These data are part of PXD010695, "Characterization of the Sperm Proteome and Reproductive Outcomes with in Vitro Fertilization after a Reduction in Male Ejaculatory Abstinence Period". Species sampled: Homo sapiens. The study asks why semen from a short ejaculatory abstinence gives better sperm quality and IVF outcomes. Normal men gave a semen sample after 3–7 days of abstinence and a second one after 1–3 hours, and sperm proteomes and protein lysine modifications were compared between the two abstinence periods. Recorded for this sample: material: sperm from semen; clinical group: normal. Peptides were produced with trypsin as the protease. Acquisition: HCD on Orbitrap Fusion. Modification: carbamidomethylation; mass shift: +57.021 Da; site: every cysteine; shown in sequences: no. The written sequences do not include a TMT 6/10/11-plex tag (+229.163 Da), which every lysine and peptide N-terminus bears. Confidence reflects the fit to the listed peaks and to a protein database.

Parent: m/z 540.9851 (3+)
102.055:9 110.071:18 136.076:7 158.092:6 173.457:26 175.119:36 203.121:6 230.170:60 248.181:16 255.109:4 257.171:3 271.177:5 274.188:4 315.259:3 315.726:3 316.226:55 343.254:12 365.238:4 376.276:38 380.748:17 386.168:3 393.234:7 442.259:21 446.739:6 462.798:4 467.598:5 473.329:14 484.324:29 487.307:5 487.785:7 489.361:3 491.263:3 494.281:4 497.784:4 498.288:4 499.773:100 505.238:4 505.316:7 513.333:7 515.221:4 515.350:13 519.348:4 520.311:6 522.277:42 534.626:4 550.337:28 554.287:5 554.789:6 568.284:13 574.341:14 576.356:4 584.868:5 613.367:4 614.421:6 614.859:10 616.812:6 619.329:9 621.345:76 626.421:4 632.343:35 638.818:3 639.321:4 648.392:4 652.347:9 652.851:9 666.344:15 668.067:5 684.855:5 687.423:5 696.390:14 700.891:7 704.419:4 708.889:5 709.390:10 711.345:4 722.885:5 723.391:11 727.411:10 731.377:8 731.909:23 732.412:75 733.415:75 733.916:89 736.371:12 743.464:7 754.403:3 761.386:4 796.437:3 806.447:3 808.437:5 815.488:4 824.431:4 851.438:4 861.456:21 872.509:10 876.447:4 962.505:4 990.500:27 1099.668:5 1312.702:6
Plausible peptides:
* YEPIEEVRK, 99%
Modifications: only the fixed ones
Calculated monoisotopic mass: 1619.9289 Da
Error: +2.8 ppm
Share of listed intensity explained: 33%
Source protein: 1-phosphatidylinositol 4,5-bisphosphate phosphodiesterase zeta-1 (PLCZ1, Q86YW0)
Species: Homo sapiens
Fragment ions: 102.06 [E immonium], 136.08 [Y immonium], 230.17 [intact tag], 316.23 [y3(2+)], 365.24 [a1], 376.28 [y1], 380.75 [y4(2+)], 393.23 [b1], 494.28 [a2], 515.35 [y2-NH3], 522.28 [b2], 550.34 [y7(2+)], 614.42 [y3-NH3], 614.86 [y8(2+)], 619.33 [b3], 704.42 [a4], 732.41 [b4], 743.46 [y4-NH3], 861.46 [b5], 872.51 [y5-NH3], 962.51 [a6], 990.50 [b6], 1099.67 [y7]
Likely interfering peptide: LYDDRNEPVLR/3 at m/z 540.30, with 175.12 [y1], 484.32 [y4], 613.37 [y5], 621.35 [b3], 727.41 [y6], 736.37 [b4]